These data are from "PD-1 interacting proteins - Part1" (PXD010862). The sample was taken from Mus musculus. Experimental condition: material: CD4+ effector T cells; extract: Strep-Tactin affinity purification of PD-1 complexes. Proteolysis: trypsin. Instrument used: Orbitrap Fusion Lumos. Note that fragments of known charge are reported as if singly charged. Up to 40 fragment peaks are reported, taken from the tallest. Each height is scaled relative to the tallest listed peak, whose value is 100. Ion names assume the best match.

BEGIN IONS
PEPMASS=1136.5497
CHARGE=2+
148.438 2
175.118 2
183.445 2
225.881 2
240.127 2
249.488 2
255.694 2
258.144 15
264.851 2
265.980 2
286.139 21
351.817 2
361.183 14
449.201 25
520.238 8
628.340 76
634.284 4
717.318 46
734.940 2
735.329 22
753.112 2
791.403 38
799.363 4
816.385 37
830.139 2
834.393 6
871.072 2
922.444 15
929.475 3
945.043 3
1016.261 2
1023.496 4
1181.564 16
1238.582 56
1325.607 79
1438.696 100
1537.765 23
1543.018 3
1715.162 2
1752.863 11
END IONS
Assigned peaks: y1 = 175.118; y3 = 361.183; y6 = 628.340; y7 = 791.403; y8 = 922.444; y9 = 1023.496; y11 = 1181.564; y12 = 1238.582; y13 = 1325.607; y14 = 1438.696; y15 = 1537.765; y17 = 1752.863; b2 = 286.139; b3 = 449.201; b4 = 520.238; b5 = 634.284; b6 = 735.329; b7 = 834.393; b6-H2O = 717.318; b7-H2O = 816.385; b8-H2O = 929.475; a2 = 258.144
Sequences that fit:
1. (cam)-DLYANTVLSGGTTMYPGIADR (30%)
2. (cam)-DLYANTVLSGGTTMYPGLADR (30%)
3. D(cam)LYANTVLSGGTTMYPGIADR (15%)